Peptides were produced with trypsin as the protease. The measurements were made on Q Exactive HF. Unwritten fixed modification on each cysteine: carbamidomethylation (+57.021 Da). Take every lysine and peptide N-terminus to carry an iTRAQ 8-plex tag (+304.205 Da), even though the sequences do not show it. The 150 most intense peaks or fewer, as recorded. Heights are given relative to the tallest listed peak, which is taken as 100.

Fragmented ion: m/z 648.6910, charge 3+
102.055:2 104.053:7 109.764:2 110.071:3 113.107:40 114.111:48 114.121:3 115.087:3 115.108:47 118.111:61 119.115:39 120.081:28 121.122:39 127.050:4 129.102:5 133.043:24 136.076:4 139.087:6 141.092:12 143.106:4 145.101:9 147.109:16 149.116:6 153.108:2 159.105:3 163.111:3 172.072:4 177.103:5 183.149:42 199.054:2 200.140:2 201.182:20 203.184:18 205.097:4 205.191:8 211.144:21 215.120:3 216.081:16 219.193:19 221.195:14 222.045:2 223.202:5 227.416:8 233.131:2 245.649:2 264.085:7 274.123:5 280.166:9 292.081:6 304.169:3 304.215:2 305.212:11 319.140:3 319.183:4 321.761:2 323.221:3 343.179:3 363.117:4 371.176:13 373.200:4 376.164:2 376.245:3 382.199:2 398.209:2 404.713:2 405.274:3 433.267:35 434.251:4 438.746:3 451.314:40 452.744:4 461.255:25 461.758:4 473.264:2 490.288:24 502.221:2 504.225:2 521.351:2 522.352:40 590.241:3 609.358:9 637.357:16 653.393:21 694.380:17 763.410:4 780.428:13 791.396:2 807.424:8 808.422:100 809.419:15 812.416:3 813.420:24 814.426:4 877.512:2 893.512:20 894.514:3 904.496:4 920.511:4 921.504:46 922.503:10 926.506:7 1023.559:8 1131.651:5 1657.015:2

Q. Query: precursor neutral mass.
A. A neutral mass of 1943.051 Da follows from (m/z − 1.00728) × 3.

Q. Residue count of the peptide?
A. Length: 12 residues.

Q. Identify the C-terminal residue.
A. The residue is lysine (K).

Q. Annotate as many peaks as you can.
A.
104.053: M immonium
113.107: reporter
114.111: reporter
114.121: reporter
115.108: reporter
118.111: reporter
119.115: reporter
121.122: reporter
133.043: C(cam) immonium
172.072: internal-GN
177.103: internal-GF-CO
183.149: internal-LP-CO
205.097: internal-GF
211.144: internal-LP
305.212: cleaved tag
319.140: internal-FGN
405.274: a1
433.267: b1
451.314: y1
473.264: b2-NH3
490.288: b2
522.352: y2
609.358: a3
637.357: b3
653.393: y3
694.380: b4
780.428: a5
791.396: b5-NH3
808.422: b5
809.419: b5 isotope
813.420: y4
814.426: y4 isotope
893.512: a6
894.514: a6 isotope
921.504: b6
922.503: b6 isotope
926.506: y5
1023.559: y6
1131.651: b8

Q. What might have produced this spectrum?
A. QGFGNLPICMAK
Confidence: 99%

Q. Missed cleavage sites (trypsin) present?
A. Zero.

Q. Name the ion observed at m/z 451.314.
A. At m/z 451.314: y1, corresponding to the last residue (K), charge 1+.